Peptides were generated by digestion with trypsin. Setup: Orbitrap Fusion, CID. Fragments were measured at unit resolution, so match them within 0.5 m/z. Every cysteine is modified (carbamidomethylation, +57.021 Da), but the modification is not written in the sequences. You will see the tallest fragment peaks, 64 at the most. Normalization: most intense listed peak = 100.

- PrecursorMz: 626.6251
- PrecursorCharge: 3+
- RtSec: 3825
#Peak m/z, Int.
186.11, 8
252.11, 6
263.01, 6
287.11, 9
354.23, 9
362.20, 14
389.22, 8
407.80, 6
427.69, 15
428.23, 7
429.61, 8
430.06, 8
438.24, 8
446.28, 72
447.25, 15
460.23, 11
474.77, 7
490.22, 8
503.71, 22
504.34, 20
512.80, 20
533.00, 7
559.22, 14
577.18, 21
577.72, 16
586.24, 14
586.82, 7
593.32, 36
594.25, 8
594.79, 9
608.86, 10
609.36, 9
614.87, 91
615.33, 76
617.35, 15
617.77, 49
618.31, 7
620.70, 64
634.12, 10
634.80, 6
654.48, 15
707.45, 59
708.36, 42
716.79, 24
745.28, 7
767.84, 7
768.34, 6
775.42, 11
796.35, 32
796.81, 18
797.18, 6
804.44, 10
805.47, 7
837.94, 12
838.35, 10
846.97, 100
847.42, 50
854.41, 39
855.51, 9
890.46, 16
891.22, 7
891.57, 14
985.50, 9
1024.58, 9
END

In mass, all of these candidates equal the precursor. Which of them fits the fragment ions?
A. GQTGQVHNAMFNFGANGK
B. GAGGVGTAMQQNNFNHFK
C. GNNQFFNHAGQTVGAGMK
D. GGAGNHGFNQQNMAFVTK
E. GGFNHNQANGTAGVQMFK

A - GQTGQVHNAMFNFGANGK. The number of matched b and y ions is 21 for A, 4 for B, 5 for C, 2 for D and 1 for E.

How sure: almost certain
Annotation: 389.22 = y4, 446.28 = y5, 593.32 = y6, 707.45 = y7, 354.23 = y7++, 854.41 = y8, 427.69 = y8++, 985.50 = y9, 654.48 = y12++, 767.84 = y14++, 796.35 = y15++, 846.97 = y16++, 186.11 = b2, 287.11 = b3, 1024.58 = b10, 512.80 = b10++, 716.79 = b13++, 745.28 = b14++, 804.44 = b8-H2O, 438.24 = b9-H2O++, 503.71 = b10-H2O++, 586.24 = b11++ or y11++, 837.94 = b16++ or y16-H2O++, 620.70 = parent-H2O+++, 594.25 = y6 M+1, 805.47 = b8-H2O M+1, 855.51 = y8 M+1